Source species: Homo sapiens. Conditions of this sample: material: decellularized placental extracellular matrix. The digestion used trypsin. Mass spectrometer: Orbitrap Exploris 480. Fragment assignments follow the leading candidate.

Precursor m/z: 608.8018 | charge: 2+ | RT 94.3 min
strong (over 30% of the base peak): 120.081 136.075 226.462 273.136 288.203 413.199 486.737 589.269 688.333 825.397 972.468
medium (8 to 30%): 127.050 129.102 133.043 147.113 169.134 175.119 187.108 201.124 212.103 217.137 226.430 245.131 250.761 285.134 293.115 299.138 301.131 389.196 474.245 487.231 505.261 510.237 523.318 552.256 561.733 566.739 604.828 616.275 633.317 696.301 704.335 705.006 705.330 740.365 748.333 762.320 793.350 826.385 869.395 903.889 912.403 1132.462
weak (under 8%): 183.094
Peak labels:
m/z 120.081: immonium F
m/z 413.199: y8^2+
m/z 688.333: y7
m/z 589.269: y6
m/z 825.397: y8
m/z 972.468: y9
m/z 486.737: y9^2+
m/z 217.137: a2
m/z 175.119: y1
m/z 474.245: y5
m/z 245.131: b2
m/z 552.256: y10^2+
Top hit: LMFHVDNGAGR (very likely)
Modified residues: none; Elemental formula: C52H81N17O15S; Monoisotopic mass: 1215.5819 Da; Cleavages seen: 7 of 10; Source protein: Laminin subunit alpha-2 (LAMA2, P24043); Observed mass: 1215.589 Da